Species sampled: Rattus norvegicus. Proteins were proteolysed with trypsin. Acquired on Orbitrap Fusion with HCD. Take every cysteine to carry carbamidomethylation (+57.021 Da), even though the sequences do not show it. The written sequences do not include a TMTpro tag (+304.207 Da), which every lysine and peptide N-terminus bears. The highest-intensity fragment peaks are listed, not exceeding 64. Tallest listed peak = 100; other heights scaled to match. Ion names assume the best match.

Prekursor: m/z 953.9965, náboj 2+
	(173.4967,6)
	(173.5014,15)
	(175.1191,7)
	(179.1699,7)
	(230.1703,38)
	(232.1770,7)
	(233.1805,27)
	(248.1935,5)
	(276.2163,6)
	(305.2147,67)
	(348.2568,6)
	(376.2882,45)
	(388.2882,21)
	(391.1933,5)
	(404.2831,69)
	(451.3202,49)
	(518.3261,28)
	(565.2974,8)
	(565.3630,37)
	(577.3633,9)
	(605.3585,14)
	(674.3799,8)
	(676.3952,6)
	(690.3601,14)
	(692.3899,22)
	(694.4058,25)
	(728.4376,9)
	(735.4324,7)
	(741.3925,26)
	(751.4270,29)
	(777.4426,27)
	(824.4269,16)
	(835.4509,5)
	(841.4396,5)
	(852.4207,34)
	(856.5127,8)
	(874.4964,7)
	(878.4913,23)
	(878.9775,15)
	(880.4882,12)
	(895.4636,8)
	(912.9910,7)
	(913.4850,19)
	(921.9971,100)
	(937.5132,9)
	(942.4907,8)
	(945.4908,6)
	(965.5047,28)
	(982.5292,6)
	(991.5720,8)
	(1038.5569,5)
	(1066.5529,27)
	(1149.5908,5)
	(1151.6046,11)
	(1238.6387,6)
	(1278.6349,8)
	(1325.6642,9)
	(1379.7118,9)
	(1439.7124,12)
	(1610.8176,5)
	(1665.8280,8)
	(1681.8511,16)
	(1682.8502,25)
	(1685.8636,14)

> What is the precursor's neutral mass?
First m/z − 1.00728, then × 2: 1905.978 Da.

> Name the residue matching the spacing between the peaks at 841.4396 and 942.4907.
The gap equals 101.0511 and corresponds to threonine (T), which has a residue mass of 101.0477.

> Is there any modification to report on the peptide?
Yes, oxidation on M8.

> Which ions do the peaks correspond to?
y1 = 451.3202, y2 = 565.3630, y3 = 694.4058, y4 = 841.4396, y5 = 942.4907, b1 = 404.2831, b2 = 518.3261, b3 = 605.3585, b4 = 692.3899, b5 = 852.4207, b6 = 965.5047, b7 = 1066.5529, y3-H2O = 676.3952, y4-CH4SO = 777.4426, y5-CH4SO = 878.4913, y6-CH4SO = 991.5720, y7-CH4SO = 1151.6046, y8-CH4SO = 1238.6387, y9-CH4SO = 1325.6642, y10-CH4SO = 1439.7124, b4-H2O = 674.3799, b8-CH4SO = 1149.5908, b9-CH4SO = 1278.6349, a1 = 376.2882, a3 = 577.3633, a5 = 824.4269, a6 = 937.5132, a7 = 1038.5569, p-CH4SO^2+ = 921.9971, p-NH3^2+ = 945.4908, intact tag = 305.2147

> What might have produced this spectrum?
VNSSCLTM[Oxidation]ENK (near certain, 99%)

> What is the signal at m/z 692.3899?
m/z 692.3899 is identified as b4, representing the first 4 residues (VNSS), charge 1+.

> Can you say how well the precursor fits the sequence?
The error is 0.0 ppm relative to the theoretical m/z of 953.9965.

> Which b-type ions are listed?
b1, b2, b3, b4, b5, b6 and b7.